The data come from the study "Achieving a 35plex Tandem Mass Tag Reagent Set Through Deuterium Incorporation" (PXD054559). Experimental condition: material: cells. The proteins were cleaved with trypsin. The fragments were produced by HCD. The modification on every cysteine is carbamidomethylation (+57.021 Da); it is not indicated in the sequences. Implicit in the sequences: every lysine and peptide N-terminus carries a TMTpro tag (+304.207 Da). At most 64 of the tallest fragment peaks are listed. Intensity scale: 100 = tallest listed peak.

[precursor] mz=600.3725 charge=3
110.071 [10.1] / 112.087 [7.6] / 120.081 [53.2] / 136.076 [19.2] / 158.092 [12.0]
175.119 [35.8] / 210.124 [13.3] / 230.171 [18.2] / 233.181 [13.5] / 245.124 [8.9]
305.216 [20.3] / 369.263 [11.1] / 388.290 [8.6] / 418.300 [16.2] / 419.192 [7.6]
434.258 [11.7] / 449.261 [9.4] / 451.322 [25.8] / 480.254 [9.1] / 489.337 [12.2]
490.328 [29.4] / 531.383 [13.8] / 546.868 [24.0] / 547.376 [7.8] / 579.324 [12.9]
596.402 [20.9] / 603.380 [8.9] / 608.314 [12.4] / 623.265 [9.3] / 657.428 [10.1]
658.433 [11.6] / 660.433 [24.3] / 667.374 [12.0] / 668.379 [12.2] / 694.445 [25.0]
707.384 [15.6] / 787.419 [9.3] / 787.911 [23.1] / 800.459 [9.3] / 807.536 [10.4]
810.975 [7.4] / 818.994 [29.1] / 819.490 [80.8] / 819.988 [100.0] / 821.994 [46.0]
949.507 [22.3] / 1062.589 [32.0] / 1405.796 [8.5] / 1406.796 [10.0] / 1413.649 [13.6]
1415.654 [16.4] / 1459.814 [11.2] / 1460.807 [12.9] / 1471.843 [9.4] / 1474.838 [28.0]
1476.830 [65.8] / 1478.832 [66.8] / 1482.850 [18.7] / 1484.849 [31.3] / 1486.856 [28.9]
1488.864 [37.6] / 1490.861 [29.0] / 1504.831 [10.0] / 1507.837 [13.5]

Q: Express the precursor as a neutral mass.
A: First m/z − 1.00728, then × 3: 1798.096 Da.

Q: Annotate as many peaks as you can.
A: Imm-R-NH3 at 112.09; Imm-F at 120.08; y1-NH3 at 158.09; y1 at 175.12; y2-NH3 at 245.12; cleaved tag at 305.22; b1++ at 369.26; y4 at 480.25; b3++ at 490.33; b4++ at 546.87; b5++ at 596.40; y5 at 608.31; b6++ at 660.43; y6 at 707.38; y8 at 949.51; y9 at 1062.59

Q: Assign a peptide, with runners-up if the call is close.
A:
1. KIEIVQFASR (99%)

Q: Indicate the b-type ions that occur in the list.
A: b1, b3, b4, b5 and b6.